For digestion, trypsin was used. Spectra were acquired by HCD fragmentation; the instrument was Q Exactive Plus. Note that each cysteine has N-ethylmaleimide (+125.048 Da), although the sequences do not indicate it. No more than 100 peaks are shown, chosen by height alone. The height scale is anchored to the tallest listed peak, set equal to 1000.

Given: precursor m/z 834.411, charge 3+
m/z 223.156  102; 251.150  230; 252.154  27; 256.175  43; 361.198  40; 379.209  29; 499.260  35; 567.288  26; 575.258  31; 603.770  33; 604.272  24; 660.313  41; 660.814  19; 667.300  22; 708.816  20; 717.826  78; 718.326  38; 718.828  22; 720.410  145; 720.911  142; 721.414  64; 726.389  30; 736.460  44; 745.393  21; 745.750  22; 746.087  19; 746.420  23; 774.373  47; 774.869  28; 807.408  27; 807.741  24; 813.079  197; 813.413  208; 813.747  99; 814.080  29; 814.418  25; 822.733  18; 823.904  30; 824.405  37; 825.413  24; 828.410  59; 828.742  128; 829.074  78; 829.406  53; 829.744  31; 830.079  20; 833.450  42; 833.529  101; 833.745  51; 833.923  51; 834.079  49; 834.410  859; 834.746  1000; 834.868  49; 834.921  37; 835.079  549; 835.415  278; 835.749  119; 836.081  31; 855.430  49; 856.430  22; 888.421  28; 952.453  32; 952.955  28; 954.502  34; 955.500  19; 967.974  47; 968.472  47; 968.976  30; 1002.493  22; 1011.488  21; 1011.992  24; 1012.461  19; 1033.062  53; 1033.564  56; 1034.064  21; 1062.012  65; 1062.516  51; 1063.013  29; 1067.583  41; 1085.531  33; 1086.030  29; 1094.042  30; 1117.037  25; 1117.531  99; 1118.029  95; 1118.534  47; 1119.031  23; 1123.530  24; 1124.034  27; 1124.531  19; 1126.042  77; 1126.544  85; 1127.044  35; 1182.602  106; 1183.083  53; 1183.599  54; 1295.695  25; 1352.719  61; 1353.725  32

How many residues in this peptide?
22 amino acid residues.

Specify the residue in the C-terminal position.
That is lysine (K).

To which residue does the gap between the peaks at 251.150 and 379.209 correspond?
Measured gap 128.059 versus residue mass 128.059: a match to glutamine (Q).

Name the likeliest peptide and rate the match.
HLQTSPSNM[+15.9949]HGIDLVEQVNETK[+8.0142]
Confidence: 99%

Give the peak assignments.
a2	223.156
b2	251.150
b2 M+1	252.154
y2	256.175
b3-H2O	361.198
b3	379.209
y4	499.260
b5	567.288
b10 2+	575.258
b11 2+	603.770
b11 2+ M+1	604.272
b12 2+	660.313
b12 2+ M+1	660.814
b13-H2O 2+	708.816
b13 2+	717.826
b13 2+ M+1	718.326
b13 2+ M+2	718.828
y6	726.389
y13 2+	745.393
b14 2+	774.373
b14 2+ M+1	774.869
parent-CH4SO 3+	813.079
parent-CH4SO 3+ M+1	813.413
parent-CH4SO 3+ M+2	813.747
parent-CH4SO 3+ M+3	814.080
b15 2+	823.904
b15 2+ M+1	824.405
parent-H2O 3+	828.410
parent-NH3 3+	828.742
parent-NH3 3+ M+1	829.074
parent-NH3 3+ M+2	829.406
parent-NH3 3+ M+3	829.744
parent 3+	834.410
parent 3+ M+1	834.746
parent 3+ M+2	835.079
parent 3+ M+3	835.415
y7	855.430
y7 M+1	856.430
b16 2+	888.421
b17 2+	952.453
b17 2+ M+1	952.955
y8	954.502
y8 M+1	955.500
y17 2+	967.974
y17 2+ M+1	968.472
y17 2+ M+2	968.976
y18 2+	1011.488
y18 2+ M+1	1011.992
b9	1012.461
y19 2+	1062.012
y19 2+ M+1	1062.516
y19 2+ M+2	1063.013
y9	1067.583
y20-CH4SO 2+	1094.042
y20-H2O 2+	1117.037
y20-NH3 2+	1117.531
y20-NH3 2+ M+1	1118.029
y20-NH3 2+ M+2	1118.534
y20-NH3 2+ M+3	1119.031
b20 2+	1123.530
b20 2+ M+1	1124.034
b20 2+ M+2	1124.531
y20 2+	1126.042
y20 2+ M+1	1126.544
y20 2+ M+2	1127.044
y10	1182.602
y10 M+1	1183.599
y11	1295.695
y12	1352.719
y12 M+1	1353.725

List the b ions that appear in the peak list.
b2, b3, b5, b9, b10, b11, b12, b13, b14, b15, b16, b17 and b20.

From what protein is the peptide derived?
Protein-lysine N-methyltransferase SMYD4 (Smyd4-4, Q7KMH5), residues 390 to 411 (shared; other genes: 1).

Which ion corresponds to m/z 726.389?
m/z 726.389 represents y6, namely the last 6 residues (QVNETK), charge 1+.

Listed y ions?
y2, y4, y6, y7, y8, y9, y10, y11, y12, y13, y17, y18, y19 and y20.